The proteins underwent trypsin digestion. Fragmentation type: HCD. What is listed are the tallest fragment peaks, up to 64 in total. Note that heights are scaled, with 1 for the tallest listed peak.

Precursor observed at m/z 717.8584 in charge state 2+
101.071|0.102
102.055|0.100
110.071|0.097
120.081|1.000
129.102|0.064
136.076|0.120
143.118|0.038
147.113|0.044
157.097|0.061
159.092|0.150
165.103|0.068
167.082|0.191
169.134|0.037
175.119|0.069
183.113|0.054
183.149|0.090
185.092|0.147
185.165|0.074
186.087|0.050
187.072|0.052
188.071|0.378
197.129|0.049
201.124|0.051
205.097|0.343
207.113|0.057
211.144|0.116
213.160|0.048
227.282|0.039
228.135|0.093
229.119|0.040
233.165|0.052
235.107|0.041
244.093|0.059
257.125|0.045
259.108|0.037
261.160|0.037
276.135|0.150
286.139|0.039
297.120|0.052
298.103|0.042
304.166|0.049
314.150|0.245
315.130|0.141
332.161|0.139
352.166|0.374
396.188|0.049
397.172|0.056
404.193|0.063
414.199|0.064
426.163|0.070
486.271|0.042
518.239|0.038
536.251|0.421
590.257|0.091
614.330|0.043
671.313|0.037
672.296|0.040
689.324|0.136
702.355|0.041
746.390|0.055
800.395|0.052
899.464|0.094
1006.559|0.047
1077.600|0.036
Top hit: FQQGEVPLPSFW (very high)
Modifications: none | Share of listed intensity explained: 73% | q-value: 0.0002 | Order not fixed by the main ion series: F1-Q2, G4-E5, P7-L8, P9-S10
Explained peaks: 101.071 (Imm-Q), 102.055 (Imm-E), 120.081 (Imm-F), 157.097 (int(PS-CO)), 159.092 (Imm-W), 167.082 (int(PS-H2O)), 169.134 (int(VP-CO)), 183.149 (int(PL-CO)), 185.092 (int(PS)), 186.087 (int(QG)), 187.072 (int(GE)), 197.129 (int(VP)), 201.124 (int(EV-CO)), 205.097 (y1+), 207.113 (int(SF-CO)), 211.144 (int(PL)), 229.119 (int(EV)), 235.107 (int(SF)), 257.125 (int(QQ)), 259.108 (b2-NH3+), 276.135 (b2+), 286.139 (int(GEV)), 297.120 (int(QGE-H2O)), 314.150 (int(PSF-H2O)), 315.130 (int(QGE)), 332.161 (int(PSF)), 352.166 (y2+), 404.193 (b3+), 414.199 (int(QGEV)), 518.239 (y4-H2O+), 536.251 (y4+), 590.257 (b5+), 671.313 (b6-H2O+), 672.296 (b6-NH3+), 689.324 (b6+), 746.390 (y6+), 899.464 (b8+)